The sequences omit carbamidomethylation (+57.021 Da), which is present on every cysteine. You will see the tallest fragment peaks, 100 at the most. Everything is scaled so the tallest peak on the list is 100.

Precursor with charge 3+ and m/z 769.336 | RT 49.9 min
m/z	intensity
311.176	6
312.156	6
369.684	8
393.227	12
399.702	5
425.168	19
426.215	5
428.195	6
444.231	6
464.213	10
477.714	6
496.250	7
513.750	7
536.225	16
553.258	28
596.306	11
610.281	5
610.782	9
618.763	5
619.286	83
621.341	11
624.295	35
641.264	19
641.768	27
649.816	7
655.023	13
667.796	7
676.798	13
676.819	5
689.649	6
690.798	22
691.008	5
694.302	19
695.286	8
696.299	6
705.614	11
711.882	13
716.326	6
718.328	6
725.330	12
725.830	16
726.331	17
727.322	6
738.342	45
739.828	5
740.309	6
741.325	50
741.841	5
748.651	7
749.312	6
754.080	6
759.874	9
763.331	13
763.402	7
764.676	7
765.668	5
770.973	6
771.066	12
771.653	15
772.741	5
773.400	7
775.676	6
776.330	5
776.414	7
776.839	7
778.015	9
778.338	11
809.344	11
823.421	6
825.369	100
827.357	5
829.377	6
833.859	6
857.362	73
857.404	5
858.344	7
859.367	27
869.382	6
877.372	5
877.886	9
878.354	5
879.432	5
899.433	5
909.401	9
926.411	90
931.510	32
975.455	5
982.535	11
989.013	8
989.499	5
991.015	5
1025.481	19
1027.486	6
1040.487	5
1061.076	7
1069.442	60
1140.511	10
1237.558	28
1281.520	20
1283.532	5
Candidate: no peptide assigned

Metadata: The sample was prepared from Adineta vaga. Recorded for this sample: material: whole animal soluble protein extract. Digestion was done with trypsin. MS instrument: timsTOF Pro.